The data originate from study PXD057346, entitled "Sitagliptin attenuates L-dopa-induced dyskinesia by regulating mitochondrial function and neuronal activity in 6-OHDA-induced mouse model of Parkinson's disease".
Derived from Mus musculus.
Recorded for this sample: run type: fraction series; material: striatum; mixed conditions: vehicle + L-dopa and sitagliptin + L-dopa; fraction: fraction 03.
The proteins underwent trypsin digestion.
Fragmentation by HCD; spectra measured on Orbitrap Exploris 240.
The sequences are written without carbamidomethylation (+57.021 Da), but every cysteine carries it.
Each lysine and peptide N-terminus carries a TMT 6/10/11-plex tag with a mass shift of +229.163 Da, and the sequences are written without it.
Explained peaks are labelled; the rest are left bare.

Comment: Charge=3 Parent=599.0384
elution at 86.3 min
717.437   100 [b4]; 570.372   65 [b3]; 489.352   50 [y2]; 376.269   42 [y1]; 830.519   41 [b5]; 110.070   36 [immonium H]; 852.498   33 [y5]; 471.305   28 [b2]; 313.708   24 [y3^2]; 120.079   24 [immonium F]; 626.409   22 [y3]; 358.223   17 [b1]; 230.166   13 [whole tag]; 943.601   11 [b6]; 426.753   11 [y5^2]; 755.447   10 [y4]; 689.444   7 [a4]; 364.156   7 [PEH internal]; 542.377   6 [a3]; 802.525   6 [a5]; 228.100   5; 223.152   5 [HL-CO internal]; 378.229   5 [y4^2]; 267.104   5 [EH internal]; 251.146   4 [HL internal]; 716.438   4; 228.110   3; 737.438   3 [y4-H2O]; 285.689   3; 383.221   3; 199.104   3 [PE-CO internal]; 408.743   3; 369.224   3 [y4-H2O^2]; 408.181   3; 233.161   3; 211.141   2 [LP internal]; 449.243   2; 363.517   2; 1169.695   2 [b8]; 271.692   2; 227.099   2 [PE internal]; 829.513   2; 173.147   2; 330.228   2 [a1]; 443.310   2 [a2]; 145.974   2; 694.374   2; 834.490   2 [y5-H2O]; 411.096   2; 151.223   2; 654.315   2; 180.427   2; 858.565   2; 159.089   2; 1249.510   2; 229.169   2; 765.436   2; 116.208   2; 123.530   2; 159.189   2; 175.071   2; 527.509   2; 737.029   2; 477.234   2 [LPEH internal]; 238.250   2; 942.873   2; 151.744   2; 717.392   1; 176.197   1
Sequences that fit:
1. QLVFLLPEHLK, very high
PTMs: only the fixed ones
Theoretical neutral mass: 1794.1173 Da
Matched intensity: 89%
Backbone bonds with an ion: 10 of 10
Protein: Ribonuclease H2 subunit B (Rnaseh2b, Q80ZV0)
Position in protein: 14-24